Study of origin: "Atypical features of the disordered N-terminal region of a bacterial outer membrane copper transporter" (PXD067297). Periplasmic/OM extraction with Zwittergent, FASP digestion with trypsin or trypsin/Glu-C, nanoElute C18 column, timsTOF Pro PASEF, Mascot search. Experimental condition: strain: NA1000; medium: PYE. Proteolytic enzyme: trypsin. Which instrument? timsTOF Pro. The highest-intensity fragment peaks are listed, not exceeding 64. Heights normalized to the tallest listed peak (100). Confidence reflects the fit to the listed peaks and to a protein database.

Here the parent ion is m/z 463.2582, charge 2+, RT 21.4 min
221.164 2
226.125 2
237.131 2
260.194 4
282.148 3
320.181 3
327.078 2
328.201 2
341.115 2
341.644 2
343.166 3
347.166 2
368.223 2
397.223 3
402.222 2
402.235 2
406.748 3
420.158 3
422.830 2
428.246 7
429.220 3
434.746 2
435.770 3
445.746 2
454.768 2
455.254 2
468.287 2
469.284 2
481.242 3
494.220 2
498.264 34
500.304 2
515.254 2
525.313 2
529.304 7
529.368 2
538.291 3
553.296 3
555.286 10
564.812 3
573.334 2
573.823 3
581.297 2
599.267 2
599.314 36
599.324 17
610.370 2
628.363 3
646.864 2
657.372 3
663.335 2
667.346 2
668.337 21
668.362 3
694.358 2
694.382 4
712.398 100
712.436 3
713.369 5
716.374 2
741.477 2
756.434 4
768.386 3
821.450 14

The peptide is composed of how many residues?
It contains 8 residues.

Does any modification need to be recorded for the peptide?
No, there is none to report.

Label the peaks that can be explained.
498.264 is y4 | 599.314 is y5 | 712.398 is y6 | 428.246 is b4 | 525.313 is b5 | 481.242 is y4-NH3 | 581.297 is y5-H2O | 694.382 is y6-H2O

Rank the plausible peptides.
NVLTPRPE
Certainty: probable
Other candidates: -